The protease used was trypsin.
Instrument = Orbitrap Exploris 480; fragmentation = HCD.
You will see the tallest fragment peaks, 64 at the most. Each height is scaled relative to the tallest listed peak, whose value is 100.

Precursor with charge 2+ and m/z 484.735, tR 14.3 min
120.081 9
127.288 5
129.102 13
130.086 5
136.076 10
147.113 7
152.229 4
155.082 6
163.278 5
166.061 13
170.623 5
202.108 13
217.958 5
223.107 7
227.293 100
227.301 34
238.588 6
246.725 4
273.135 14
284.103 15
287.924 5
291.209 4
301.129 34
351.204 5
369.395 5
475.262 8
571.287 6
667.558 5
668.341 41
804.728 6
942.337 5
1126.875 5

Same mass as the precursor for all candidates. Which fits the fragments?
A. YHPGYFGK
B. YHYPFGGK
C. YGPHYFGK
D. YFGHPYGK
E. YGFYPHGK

Candidate A. b and y ions matched to peaks: 5 for A, 3 for B, 2 for C, 1 for D and 1 for E.

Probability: 99%
Marked peaks:
* 120.081 = F immonium
* 129.102 = y1-H2O+
* 130.086 = y1-NH3+
* 136.076 = Y immonium
* 147.113 = y1+
* 273.135 = a2+
* 301.129 = b2+
* 351.204 = y3+
* 571.287 = y5+
* 668.341 = y6+